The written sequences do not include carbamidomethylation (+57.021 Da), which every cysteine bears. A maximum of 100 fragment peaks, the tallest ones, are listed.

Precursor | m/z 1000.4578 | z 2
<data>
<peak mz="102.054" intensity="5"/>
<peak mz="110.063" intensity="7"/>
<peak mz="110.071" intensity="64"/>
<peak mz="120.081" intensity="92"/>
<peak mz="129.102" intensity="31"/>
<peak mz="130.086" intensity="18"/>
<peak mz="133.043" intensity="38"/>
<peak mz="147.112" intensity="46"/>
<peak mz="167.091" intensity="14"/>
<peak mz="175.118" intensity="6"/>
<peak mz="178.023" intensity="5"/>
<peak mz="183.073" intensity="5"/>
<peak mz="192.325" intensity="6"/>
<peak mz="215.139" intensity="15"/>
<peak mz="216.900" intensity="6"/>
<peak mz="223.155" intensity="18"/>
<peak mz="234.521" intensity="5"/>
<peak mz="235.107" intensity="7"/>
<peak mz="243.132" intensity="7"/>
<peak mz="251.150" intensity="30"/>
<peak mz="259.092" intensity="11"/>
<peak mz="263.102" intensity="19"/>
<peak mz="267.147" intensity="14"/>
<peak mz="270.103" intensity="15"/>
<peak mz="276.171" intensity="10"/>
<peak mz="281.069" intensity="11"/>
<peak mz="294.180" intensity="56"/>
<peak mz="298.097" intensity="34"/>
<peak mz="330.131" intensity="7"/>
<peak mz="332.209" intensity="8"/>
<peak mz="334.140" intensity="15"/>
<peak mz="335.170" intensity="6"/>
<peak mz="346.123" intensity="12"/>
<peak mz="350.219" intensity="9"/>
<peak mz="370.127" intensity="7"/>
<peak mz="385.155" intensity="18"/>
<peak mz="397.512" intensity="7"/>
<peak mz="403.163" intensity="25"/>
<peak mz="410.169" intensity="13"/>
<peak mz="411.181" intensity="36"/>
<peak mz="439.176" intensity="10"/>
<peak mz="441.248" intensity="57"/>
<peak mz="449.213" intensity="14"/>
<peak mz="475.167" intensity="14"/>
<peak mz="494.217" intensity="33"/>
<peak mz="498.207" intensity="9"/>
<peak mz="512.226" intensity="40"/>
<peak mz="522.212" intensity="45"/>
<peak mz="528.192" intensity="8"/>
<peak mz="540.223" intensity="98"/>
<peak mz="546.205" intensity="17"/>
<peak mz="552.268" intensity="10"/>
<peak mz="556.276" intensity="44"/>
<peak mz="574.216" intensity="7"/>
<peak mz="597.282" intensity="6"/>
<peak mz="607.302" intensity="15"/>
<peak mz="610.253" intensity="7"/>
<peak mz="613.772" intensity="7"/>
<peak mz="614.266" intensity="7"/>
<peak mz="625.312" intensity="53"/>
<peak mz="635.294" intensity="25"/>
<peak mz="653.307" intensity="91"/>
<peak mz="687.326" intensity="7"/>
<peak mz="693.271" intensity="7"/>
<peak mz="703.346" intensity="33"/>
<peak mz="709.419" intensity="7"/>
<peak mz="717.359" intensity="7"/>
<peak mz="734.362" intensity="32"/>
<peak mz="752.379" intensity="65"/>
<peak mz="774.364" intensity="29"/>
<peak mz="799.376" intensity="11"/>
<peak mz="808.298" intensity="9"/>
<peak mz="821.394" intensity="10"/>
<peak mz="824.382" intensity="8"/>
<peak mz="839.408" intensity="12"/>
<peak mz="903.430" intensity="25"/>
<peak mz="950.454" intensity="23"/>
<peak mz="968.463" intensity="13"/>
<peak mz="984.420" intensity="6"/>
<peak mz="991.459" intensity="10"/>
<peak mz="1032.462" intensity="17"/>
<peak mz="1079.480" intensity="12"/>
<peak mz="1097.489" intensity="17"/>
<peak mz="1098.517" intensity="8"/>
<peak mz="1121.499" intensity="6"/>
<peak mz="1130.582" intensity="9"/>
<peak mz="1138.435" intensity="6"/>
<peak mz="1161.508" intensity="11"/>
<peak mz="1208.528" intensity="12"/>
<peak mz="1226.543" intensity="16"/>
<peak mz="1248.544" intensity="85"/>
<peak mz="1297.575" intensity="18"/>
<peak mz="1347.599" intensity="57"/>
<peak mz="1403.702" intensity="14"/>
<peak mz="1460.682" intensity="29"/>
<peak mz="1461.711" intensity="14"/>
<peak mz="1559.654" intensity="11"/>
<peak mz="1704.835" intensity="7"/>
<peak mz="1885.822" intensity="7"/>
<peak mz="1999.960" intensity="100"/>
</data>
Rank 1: ELCHLVSEEEAFDFFK
Match probability: 99%
Other contenders: none
Bond coverage: 14 of 15 | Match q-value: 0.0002
Matched peaks: 540.223 -> b(4)+, 120.081 -> imm(F), 653.307 -> b(5)+, 1248.544 -> y(10)+, 752.379 -> b(6)+, 110.071 -> imm(H), 441.248 -> y(3)+, 1347.599 -> y(11)+, 294.180 -> y(2)+, 625.312 -> a(5)+, 147.112 -> y(1)+, 522.212 -> b(4)-H2O+, 556.276 -> y(4)+, 512.226 -> a(4)+, 133.043 -> imm(C(cam)), 411.181 -> internal LCH, 298.097 -> internal CH, 703.346 -> y(5)+, 734.362 -> b(6)-H2O+, 129.102 -> y(1)-H2O+, 251.150 -> internal HL, 1460.682 -> y(12)+, 403.163 -> b(3)+, 903.430 -> y(7)+, 635.294 -> b(5)-H2O+, 950.454 -> b(8)-H2O+, 263.102 -> internal FD, 130.086 -> y(1)-NH3+, 223.155 -> internal HL-CO, 385.155 -> b(3)-H2O+, 1297.575 -> b(11)+, 1032.462 -> y(8)+, 1097.489 -> b(9)+, 1226.543 -> b(10)+, 215.139 -> a(2)+, 270.103 -> internal CH-CO, 334.140 -> internal AFD, 475.167 -> internal SEEE, 410.169 -> internal FDF, 968.463 -> b(8)+, 1079.480 -> b(9)-H2O+, 1208.528 -> b(10)-H2O+, 839.408 -> b(7)+, 346.123 -> internal SEE, 259.092 -> internal EE, 1161.508 -> y(9)+, 799.376 -> y(13)++, 1559.654 -> b(13)+, 276.171 -> y(2)-H2O+, 991.459 -> prec-H2O++, 821.394 -> b(7)-H2O+, 350.219 -> internal HLV, 613.772 -> b(10)++, 235.107 -> internal FD-CO, 330.131 -> internal EEA, 243.132 -> b(2)+, 102.054 -> a(1)+

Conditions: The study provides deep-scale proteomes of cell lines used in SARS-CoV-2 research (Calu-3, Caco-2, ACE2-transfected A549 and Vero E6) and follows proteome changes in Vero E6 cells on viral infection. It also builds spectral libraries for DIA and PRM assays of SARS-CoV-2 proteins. Digestion: trypsin. The mass spectrometer used for acquisition was Orbitrap Fusion Lumos.